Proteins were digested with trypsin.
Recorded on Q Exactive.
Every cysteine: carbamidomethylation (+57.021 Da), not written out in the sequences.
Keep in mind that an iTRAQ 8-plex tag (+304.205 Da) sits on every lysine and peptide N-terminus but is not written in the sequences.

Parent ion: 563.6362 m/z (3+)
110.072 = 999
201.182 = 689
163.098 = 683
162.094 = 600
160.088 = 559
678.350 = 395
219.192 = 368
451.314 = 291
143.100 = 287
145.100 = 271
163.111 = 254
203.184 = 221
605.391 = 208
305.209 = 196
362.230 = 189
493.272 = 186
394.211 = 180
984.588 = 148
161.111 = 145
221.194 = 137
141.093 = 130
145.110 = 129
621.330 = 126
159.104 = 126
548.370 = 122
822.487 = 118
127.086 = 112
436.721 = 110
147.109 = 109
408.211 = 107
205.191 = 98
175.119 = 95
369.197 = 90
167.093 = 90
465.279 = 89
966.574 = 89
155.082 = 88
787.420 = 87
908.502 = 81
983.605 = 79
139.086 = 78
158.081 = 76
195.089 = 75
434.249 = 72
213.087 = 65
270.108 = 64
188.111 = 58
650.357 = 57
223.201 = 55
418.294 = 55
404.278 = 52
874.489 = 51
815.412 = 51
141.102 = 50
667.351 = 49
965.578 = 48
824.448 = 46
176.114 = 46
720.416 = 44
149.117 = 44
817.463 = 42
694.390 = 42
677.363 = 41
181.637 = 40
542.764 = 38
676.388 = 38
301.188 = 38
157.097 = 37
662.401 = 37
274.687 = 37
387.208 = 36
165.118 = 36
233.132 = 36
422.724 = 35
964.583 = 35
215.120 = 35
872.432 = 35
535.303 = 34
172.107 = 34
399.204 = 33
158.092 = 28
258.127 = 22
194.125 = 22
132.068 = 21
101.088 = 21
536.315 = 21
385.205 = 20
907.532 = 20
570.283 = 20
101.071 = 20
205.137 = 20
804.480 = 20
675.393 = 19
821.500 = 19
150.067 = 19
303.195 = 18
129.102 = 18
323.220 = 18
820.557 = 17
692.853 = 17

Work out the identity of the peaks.
mz,ion
451.314,y1+
548.370,y2+
274.687,y2++
605.391,y3+
303.195,y3++
720.416,y4+
817.463,y5+
874.489,y6+
362.230,b1+
493.272,b2+
621.330,b4+
678.350,b5+
815.412,b6+
408.211,b6++
872.432,b7+
436.721,b7++
542.764,b9++
399.204,b6-H2O++
465.279,a2+
536.315,a3+
650.357,a5+
787.420,a6+
270.108,GPD internal
110.072,H immonium
305.209,cleaved tag

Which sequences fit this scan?
GMAGGHGPDGPK (firm)

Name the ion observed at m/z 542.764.
The ion b9++ gives the peak at m/z 542.764; it corresponds to the first 9 residues (GMAGGHGPD), charge 2+.

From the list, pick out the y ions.
y1, y2, y3, y4, y5 and y6.

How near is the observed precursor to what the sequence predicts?
Taking 563.6381 as the calculated m/z, the error equals -3.4 ppm.